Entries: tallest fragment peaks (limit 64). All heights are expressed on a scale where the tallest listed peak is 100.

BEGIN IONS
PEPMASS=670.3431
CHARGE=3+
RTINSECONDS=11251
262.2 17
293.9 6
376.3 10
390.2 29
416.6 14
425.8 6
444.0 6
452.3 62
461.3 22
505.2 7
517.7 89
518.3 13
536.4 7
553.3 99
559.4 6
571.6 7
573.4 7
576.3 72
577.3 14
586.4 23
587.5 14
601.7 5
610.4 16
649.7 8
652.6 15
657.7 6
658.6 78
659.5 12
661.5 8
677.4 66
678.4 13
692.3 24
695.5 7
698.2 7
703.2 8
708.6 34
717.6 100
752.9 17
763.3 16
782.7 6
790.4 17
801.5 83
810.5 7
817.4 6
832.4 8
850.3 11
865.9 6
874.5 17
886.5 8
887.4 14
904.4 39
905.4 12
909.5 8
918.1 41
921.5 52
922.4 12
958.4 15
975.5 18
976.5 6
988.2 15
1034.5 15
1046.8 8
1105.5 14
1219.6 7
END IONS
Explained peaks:
- 262.2: y2+ +SR
- 390.2: y3+ +Q
- 576.3: y4+ +W
- 677.4: y5+ +T
- 790.4: y6+ +L
- 904.4: y7+ +N
- 975.5: y8+ +A
- 763.3: b4+
- 850.3: b5+ +S
- 921.5: b6+ +A
- 461.3: b6++
- 1034.5: b7+ +L
- 517.7: b7++
- 1105.5: b8+ +A
- 553.3: b8++
- 1219.6: b9+ +N
- 610.4: b9++
- 717.6: b11++ +LT
- 810.5: b12++ +W
- 874.5: b13++ +Q
- 918.1: b14++ +S
- 886.5: y7-H2O+
- 887.4: y7-NH3+
- 832.4: b5-H2O+
- 657.7: b10-H2O++
- 708.6: b11-H2O++
- 801.5: b12-H2O++
- 577.3: y4+ isotope
- 678.4: y5+ isotope
- 905.4: y7+ isotope
- 922.4: b6+ isotope
- 976.5: y8+ isotope
Peptide: (+229.16)-EMC(+57.02)LSALANLTWQSR, 0.99
Mods: a TMT 6/10/11-plex tag on the N-terminus and carbamidomethylation on C3; Source protein: Set1/Ash2 histone methyltransferase complex subunit ASH2 (ASH2L, Q9UBL3); Location: 167-181; Organism: Homo sapiens; Order not shown by the fragments: E1-L4

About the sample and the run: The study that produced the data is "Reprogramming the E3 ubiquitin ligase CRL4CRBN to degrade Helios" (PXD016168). The specimen is from Homo sapiens. Sample details: run type: fraction series; strain: Jurkat; material: cells; health: T-cell acute lymphoblastic leukemia cell line; time: 4 hours; tmt channels: vehicle (DMSO) x3, ALV1 1 µM, ALV2 1 µM; fraction: 1. Protease used: trypsin. Spectra from Orbitrap Fusion Lumos, fragmentation method CID. Fragment m/z values are accurate only to about 0.5.